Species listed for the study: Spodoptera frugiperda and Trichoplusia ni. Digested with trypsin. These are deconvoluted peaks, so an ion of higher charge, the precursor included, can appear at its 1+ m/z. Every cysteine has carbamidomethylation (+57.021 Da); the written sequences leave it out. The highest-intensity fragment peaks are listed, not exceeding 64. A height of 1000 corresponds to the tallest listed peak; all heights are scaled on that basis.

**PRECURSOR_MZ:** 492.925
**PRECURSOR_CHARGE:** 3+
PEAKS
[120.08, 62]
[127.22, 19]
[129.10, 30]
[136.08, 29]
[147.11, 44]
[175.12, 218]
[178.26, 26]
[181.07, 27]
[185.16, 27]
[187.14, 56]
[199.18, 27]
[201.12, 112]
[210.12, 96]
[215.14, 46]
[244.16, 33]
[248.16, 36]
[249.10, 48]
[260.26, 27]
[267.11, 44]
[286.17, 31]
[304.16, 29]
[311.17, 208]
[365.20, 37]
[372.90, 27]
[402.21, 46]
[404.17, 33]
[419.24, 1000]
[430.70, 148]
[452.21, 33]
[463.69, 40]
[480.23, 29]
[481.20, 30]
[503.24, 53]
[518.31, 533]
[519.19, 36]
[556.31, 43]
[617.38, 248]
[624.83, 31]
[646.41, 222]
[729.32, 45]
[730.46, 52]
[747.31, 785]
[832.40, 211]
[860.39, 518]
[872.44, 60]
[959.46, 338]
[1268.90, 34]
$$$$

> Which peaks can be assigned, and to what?
175.12	y1
419.24	y3
210.12	y3++
518.31	y4
617.38	y5
730.46	y6
556.31	y9++
624.83	y10++
503.24	b4
747.31	b6
860.39	b7
430.70	b7++
959.46	b8
480.23	b8++
402.21	y3-NH3
201.12	a2
832.40	a7
249.10	internal EH-H2O
267.11	internal EH
519.19	internal HHED
120.08	imm(F)

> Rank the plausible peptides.
1) VEHHEDLVVPFR [almost certain]

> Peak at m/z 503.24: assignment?
m/z 503.24 corresponds to b4, i.e. the first 4 residues (VEHH), charge 1+.